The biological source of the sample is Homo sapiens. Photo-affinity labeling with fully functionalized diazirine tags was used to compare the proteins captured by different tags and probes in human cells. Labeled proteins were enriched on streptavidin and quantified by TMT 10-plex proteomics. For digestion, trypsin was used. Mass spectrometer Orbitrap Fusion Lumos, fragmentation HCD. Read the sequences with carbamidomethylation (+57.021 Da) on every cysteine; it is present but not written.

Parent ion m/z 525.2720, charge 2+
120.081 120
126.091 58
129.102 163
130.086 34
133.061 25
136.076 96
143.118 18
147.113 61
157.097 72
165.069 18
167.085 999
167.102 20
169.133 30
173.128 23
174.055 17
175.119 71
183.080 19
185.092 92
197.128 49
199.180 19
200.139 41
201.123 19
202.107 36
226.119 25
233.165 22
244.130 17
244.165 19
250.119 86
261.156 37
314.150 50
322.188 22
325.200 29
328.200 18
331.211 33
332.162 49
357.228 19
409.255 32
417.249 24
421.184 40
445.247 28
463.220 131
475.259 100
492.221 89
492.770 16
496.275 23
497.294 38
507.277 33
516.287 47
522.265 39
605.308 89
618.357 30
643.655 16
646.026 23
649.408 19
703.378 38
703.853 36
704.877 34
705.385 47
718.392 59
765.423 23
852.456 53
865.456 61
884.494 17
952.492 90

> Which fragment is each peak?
[(147.11, "y1"), (261.16, "y2"), (421.18, "y3"), (492.22, "y4"), (605.31, "y5"), (718.39, "y6"), (865.46, "y7"), (952.49, "y8"), (185.09, "b2"), (332.16, "b3"), (445.25, "b4"), (129.10, "y1-H2O"), (130.09, "y1-NH3"), (244.13, "y2-NH3"), (314.15, "b3-H2O"), (157.10, "a2"), (417.25, "a4"), (120.08, "immonium F")]

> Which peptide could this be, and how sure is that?
1. PSFLIACNK (firm, 99%)